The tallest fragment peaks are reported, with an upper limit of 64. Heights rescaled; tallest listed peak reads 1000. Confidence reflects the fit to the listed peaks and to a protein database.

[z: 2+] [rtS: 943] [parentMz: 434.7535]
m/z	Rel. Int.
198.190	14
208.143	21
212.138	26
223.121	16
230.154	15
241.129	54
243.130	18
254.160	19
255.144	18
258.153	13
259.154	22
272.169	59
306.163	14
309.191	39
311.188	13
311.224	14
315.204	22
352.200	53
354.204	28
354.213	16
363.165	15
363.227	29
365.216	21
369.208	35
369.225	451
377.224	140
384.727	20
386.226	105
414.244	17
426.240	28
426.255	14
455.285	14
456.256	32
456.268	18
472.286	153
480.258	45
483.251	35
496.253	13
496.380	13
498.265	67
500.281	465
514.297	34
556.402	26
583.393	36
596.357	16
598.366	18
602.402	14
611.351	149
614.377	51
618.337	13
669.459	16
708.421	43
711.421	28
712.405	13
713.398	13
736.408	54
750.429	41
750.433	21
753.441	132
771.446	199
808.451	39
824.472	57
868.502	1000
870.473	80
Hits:
- TRLEPRP	99%
Modified residues: none | Chemical formula: C37H65N13O11 | Explained intensity: 69% | Backbone bonds with an ion: 5 of 6 | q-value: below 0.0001 | Protein: LPS export ABC transporter periplasmic protein LptC (CCNA_01226, A0A0H3C7M2) | Order not shown by the fragments: T1-R2
Identified fragments: 868.502 [parent], 500.281 [b4], 369.225 [y3], 472.286 [a4], 611.351 [y5], 377.224 [b6++], 753.441 [b6], 498.265 [y4], 272.169 [y2], 241.129 [b2-NH3], 736.408 [b6-NH3], 352.200 [y3-NH3], 480.258 [y4-H2O], 750.429 [y6-NH3], 483.251 [b4-NH3], 426.240 [parent-NH3++], 254.160 [y2-H2O], 255.144 [y2-NH3], 354.213 [b3-NH3], 258.153 [b2]

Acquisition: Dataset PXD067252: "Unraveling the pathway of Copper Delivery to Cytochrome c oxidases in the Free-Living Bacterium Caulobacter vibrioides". The sample under study is from Caulobacter vibrioides NA1000. Experimental condition: strain: NA1000; material: whole cells. Enzyme used for proteolysis: trypsin. Source instrument: timsTOF Pro.